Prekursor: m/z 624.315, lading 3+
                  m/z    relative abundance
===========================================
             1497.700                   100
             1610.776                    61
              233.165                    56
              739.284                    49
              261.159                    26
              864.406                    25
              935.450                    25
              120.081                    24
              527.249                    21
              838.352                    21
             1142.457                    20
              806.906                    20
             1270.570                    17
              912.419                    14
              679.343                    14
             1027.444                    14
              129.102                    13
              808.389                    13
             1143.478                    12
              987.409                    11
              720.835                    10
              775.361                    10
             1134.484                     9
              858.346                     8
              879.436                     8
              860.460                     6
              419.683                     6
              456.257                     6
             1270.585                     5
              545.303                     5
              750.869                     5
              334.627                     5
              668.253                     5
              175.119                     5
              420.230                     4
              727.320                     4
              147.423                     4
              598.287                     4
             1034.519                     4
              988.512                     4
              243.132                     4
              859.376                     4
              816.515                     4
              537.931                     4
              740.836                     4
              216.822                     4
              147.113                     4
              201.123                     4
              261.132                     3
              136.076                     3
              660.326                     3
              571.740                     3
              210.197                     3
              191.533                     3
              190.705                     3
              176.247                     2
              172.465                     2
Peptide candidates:
1. LFIGGIKDDHDDEQLR (99%)
PTMs: none; Elemental formula: C81H127N23O28; Intensity explained: 52%; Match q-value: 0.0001; Residues whose order the peaks leave open: G5-I6, E13-L15
Fragment assignments: y1 at 175.119 | y4 at 545.303 | y5 at 660.326 | y6 at 775.361 | y7 at 912.419 | y8 at 1027.444 | y9 at 1142.457 | y9²⁺ at 571.740 | y10 at 1270.570 | y12²⁺ at 720.835 | y13 at 1497.700 | y14 at 1610.776 | y15²⁺ at 879.436 | b2 at 261.159 | y13-NH3²⁺ at 740.836 | a2 at 233.165 | immonium F at 120.081

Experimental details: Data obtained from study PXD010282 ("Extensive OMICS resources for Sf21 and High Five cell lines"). The study covers Spodoptera frugiperda and Trichoplusia ni. Conditions of this sample: strain: High Five; material: cells; extract: tryptic peptides, high pH reversed-phase prefractionated; method: MaxQuant Andromeda peak list, HCD FTMS. Digestion protease: trypsin. Multiply charged fragments may be listed at their singly charged m/z, since the data were charge-deconvoluted.